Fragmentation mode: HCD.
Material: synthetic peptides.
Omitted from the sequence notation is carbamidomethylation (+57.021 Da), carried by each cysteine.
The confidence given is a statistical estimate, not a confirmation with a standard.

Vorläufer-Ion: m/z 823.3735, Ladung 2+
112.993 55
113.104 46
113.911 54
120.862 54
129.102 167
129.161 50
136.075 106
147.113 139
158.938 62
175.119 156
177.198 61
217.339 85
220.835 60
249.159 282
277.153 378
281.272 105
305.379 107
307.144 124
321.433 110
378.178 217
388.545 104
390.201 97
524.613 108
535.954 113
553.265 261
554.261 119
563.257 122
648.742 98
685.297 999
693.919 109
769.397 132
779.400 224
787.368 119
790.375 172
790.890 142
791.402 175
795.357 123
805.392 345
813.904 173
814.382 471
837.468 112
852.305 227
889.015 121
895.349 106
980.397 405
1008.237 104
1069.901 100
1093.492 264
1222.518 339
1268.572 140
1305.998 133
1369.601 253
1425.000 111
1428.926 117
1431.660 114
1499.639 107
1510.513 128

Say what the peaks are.
* 147.113 = y1
* 307.144 = y2
* 378.178 = y3
* 852.305 = y7
* 980.397 = y8
* 1093.492 = y9
* 1222.518 = y10
* 1369.601 = y11
* 685.297 = y11^2+
* 277.153 = b2
* 553.265 = b4
* 1268.572 = b10
* 1499.639 = b12
* 129.102 = y1-H2O
* 249.159 = a2
* 814.382 = precursor-H2O^2+
* 390.201 = internal LFE
* 136.075 = imm(Y)

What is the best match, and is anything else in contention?
* YLFELKEDDDACK | near certain, 99%

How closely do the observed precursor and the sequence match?
The expected m/z is 823.3743, making the error -1.0 ppm.

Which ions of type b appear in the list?
b2, b4, b10 and b12.